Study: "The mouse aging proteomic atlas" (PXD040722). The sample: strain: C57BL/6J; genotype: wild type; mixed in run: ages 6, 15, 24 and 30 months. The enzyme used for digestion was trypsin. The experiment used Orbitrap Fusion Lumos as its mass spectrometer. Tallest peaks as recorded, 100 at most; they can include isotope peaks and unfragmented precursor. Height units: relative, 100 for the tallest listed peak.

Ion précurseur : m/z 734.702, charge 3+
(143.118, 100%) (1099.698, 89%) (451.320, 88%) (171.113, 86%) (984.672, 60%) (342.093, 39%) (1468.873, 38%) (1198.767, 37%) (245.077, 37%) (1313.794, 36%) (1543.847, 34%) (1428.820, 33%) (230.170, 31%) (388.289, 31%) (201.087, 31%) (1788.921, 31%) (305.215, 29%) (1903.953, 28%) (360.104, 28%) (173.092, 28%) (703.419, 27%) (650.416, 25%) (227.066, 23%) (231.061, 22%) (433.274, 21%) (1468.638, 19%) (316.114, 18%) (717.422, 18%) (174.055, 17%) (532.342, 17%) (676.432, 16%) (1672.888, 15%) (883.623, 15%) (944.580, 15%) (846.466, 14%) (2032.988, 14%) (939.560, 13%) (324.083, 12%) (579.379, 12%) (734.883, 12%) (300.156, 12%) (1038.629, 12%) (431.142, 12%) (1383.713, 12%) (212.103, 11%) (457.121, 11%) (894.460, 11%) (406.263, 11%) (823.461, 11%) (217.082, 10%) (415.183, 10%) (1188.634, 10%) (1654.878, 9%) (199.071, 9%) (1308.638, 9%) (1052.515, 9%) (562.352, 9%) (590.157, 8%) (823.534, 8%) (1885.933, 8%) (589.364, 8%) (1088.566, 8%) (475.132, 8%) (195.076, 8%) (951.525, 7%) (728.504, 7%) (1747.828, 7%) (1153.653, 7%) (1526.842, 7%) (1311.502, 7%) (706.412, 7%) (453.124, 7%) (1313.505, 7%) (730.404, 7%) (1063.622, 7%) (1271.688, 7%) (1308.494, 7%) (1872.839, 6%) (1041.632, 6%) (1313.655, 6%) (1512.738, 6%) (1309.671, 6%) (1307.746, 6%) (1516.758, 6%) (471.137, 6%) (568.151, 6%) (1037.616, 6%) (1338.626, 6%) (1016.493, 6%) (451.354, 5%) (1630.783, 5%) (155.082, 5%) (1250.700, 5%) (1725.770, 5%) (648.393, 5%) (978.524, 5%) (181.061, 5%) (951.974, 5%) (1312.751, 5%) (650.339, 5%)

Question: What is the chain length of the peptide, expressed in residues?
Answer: 14 residues long.

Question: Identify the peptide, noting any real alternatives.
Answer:
* VAEDDEDDDVDTK[+304.2071]K[+304.2071], probability 0.99

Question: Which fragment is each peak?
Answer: a2+ = 143.118; b2+ = 171.113; b3+ = 300.156; whole tag = 305.215; int. AED = 316.114; int. EDD-H2O = 342.093; int. EDD = 360.104; b4+ = 415.183; int. AEDD = 431.142; y1+ = 451.320; int. DDED = 475.132; y6-H2O++ = 648.393; y2+ = 883.623; y10++ = 894.460; y11++ = 951.974; y3+ = 984.672; y12++ = 1016.493; y4+ = 1099.698; y5+ = 1198.767; y6+ = 1313.794; y7+ = 1428.820; y8+ = 1543.847; y9-H2O+ = 1654.878; y9+ = 1672.888; y11-NH3+ = 1885.933